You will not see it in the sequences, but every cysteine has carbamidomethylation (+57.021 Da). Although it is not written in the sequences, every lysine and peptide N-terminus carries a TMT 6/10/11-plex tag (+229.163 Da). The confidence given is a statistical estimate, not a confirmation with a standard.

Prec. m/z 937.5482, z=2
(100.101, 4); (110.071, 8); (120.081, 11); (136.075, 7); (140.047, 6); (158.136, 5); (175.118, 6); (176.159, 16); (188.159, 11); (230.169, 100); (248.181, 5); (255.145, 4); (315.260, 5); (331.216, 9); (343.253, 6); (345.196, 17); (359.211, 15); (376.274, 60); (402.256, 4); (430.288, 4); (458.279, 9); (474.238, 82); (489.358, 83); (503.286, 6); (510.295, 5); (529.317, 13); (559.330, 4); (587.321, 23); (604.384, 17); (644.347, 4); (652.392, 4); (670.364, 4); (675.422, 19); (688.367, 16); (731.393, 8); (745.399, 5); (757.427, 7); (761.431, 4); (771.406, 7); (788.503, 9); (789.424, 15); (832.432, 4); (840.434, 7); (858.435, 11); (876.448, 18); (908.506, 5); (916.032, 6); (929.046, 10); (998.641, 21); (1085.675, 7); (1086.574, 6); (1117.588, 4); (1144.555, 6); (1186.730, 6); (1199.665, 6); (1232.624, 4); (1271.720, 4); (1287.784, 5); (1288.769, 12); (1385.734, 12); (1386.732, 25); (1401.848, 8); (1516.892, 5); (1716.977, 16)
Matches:
  EDITTSPLLADIK, probability 0.99
Formula: C78[13C]8H146N16[15N]2O27; Theoretical neutral mass: 1873.0814 Da; Error: +0.2 ppm; Intensity explained: 64%; Bond coverage: 11 of 12; Order taken from the database: P7-L8
Peak annotations: 376.274: y1, 489.358: y2, 604.384: y3, 675.422: y4, 788.503: y5, 998.641: y7, 1085.675: y8, 1186.730: y9, 359.211: b1, 474.238: b2, 587.321: b3, 688.367: b4, 789.424: b5, 876.448: b6, 1086.574: b8, 1199.665: b9, 1385.734: b11, 670.364: b4-H2O, 771.406: b5-H2O, 858.435: b6-H2O, 331.216: a1, 559.330: a3, 230.169: cleaved tag

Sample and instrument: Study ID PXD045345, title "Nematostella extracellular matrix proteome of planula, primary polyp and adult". Species: Nematostella vectensis. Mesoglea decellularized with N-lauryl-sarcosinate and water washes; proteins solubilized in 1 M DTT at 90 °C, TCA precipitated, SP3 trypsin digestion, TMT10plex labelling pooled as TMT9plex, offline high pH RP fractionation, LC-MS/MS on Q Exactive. The peptides come from proteins digested with trypsin. Run on Q Exactive.